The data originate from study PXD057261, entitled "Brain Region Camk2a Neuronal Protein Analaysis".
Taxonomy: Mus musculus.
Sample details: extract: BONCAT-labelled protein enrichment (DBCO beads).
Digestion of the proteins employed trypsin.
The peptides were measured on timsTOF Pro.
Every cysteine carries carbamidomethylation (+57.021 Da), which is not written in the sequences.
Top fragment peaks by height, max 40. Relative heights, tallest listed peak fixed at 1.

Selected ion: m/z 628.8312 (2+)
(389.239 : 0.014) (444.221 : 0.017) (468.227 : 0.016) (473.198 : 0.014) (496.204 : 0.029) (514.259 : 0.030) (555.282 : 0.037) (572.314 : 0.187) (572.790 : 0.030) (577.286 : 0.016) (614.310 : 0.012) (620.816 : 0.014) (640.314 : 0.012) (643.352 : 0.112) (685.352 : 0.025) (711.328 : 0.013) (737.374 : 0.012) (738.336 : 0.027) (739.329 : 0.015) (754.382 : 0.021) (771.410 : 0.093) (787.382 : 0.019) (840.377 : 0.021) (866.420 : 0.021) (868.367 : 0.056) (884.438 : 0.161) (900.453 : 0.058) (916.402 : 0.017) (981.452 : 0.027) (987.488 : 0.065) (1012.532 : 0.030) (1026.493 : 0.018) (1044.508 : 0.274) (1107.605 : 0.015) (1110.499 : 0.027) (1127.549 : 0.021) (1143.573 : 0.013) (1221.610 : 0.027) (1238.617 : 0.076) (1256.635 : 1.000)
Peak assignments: 1044.51 (y10) | 572.31 (y5) | 643.35 (y6) | 771.41 (y7) | 987.49 (y9) | 900.45 (y8) | 685.35 (b7) | 754.38 (y7-NH3) | 1026.49 (y10-H2O) | 1143.57 (y11) | 614.31 (b6)
Top candidate: LVGSEQAPGRDK [0.99]
Modifications: none | Elemental formula: C52H89N17O19 | Share of listed intensity explained: 33% | Observed mass: 1255.648 Da